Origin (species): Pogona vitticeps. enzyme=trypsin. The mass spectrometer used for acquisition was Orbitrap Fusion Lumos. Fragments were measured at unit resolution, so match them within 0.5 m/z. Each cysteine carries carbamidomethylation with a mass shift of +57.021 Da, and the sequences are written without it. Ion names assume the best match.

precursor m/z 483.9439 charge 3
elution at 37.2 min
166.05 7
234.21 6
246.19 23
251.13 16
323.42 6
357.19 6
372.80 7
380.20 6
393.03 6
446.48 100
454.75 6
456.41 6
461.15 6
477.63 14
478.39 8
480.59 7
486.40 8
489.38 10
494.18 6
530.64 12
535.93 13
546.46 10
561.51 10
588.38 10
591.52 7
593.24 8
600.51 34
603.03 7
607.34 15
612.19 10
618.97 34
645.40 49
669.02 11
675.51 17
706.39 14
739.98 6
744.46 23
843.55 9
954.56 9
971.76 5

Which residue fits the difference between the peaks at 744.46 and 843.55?
Taking the difference yields 99.09, in agreement with valine (V), residue mass 99.07.

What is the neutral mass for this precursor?
Multiplying (m/z − 1.00728) by 3 gives a neutral mass of 1448.810 Da.

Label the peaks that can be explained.
246.19 y2 | 251.13 b2 | 323.42 y6^2+ | 372.80 y7^2+ | 380.20 b3 | 446.48 y12^3+ | 486.40 y9^2+ | 489.38 y4 | 535.93 y10^2+ | 588.38 y5 | 591.52 y11-H2O^2+ | 600.51 y11^2+ | 603.03 b11^2+ | 607.34 b5 | 645.40 y6 | 669.02 y12^2+ | 706.39 b6 | 744.46 y7 | 843.55 y8 | 954.56 y9-NH3 | 971.76 y9

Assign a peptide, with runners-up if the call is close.
IHEVQVVGVKDAR
Confidence: near certain